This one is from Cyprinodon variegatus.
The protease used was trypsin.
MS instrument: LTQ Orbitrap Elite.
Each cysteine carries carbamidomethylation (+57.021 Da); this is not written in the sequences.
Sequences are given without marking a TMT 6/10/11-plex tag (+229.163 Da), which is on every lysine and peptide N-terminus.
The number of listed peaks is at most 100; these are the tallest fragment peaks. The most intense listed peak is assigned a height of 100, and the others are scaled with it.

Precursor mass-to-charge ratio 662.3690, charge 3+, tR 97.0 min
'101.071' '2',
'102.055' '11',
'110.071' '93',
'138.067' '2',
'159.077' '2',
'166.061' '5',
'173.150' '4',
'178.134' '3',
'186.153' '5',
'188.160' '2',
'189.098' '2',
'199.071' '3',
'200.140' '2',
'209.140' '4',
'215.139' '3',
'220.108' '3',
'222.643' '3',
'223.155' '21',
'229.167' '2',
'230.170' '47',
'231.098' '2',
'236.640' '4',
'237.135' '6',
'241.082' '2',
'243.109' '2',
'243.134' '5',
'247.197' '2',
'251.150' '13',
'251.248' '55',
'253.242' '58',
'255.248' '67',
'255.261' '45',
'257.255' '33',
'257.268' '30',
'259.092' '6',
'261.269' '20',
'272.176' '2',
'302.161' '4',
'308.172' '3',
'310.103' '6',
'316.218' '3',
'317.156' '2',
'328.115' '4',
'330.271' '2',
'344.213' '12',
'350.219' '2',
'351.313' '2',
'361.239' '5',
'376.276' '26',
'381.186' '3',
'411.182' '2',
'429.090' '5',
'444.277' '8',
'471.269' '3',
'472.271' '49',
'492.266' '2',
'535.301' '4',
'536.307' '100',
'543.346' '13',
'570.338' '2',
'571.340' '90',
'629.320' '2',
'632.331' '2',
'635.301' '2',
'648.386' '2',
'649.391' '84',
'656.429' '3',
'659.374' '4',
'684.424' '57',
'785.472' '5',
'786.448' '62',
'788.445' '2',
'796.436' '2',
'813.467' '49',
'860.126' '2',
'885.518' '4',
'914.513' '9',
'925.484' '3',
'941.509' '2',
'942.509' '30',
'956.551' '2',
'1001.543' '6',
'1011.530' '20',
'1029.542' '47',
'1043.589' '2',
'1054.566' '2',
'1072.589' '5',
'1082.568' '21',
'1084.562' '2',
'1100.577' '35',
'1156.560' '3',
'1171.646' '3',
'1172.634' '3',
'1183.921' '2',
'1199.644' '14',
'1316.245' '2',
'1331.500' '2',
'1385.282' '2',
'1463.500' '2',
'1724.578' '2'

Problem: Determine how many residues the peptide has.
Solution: It has 13 residues.

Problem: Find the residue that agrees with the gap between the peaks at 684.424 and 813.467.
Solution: With a residue mass of 129.043, glutamate (E) matches the gap of 129.043.

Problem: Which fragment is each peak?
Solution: 536.307 [y2]; 110.071 [Imm-H]; 571.340 [b3]; 649.391 [y3]; 786.448 [y4]; 684.424 [b4]; 472.271 [b2]; 813.467 [b5]; 230.170 [cleaved tag]; 1029.542 [b7]; 1100.577 [b8]; 942.509 [b6]; 376.276 [y1]; 223.155 [int HL-28]; 1082.568 [b8-18]; 1011.530 [b7-18]; 1199.644 [b9]; 543.346 [a3]; 251.150 [int HL]; 344.213 [b1]; 102.055 [Imm-E]; 914.513 [a6]; 444.277 [a2]; 259.092 [int EE]; 1001.543 [a7]; 237.135 [int VH]; 785.472 [a5]; 243.134 [int LE]; 1072.589 [a8]; 209.140 [int VH-28]; 885.518 [y5]; 1172.634 [y8]; 656.429 [a4]; 316.218 [a1]; 925.484 [b6-17]; 215.139 [int LE-28]; 1171.646 [a9]; 308.172 [int AVH]; 241.082 [int EE-18]; 411.182 [int HLC]; 350.219 [int VHL]; 956.551 [y6]; 159.077 [int SA]; 796.436 [b5-17]; 101.071 [Imm-Q]; 231.098 [int EE-28]; 1043.589 [y7]

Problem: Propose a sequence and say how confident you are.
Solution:
* NQVLEESAVHLCK, probability 99%

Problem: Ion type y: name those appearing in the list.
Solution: y1, y2, y3, y4, y5, y6, y7 and y8.

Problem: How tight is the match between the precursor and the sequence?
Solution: Referenced to the computed m/z of 662.3679, the error is +1.7 ppm.